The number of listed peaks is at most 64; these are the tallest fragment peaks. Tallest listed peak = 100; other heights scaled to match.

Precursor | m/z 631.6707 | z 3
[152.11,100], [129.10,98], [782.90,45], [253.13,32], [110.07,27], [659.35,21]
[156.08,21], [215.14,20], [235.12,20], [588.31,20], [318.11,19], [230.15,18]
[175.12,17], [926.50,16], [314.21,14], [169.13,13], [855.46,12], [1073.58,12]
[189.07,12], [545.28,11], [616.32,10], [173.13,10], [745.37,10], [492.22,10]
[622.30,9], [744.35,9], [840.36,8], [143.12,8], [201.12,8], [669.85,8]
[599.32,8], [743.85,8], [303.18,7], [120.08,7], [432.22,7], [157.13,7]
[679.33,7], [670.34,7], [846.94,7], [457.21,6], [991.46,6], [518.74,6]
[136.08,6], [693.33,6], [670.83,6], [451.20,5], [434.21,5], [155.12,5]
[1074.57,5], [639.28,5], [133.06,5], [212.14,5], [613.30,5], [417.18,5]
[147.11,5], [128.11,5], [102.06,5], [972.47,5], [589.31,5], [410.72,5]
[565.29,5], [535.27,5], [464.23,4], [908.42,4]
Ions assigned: 102.06: immonium E; 110.07: immonium H; 120.08: immonium F; 173.13: a2; 175.12: y1; 201.12: b2; 303.18: y3; 410.72: b8++; 432.22: y4; 492.22: int(PEAGH); 588.31: y6; 639.28: int(PEAGHF); 659.35: y7; 669.85: y13++; 782.90: y15++; 846.94: y16++; 855.46: y8; 926.50: y9; 1073.58: y10
Sequences that fit:
  VTKPEAGHFAK(+68.03)AGVEAGR	near certain
Modified residues: crotonylation on K11; Chemical formula: C84H133N25O25; Calculated mass: 1891.9904 Da; Precursor error: -0.1 ppm; Bonds covered: 11 of 17; Protein match: Large ribosomal subunit protein uL3 (rplC, P60440); Location: 60-77

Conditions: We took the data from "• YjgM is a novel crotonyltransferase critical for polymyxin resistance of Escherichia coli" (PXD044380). Material from Escherichia coli was analysed. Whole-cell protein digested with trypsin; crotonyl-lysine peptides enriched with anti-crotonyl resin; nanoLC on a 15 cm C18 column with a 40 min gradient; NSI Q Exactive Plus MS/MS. Proteins were digested with trypsin. Fragmentation method: HCD.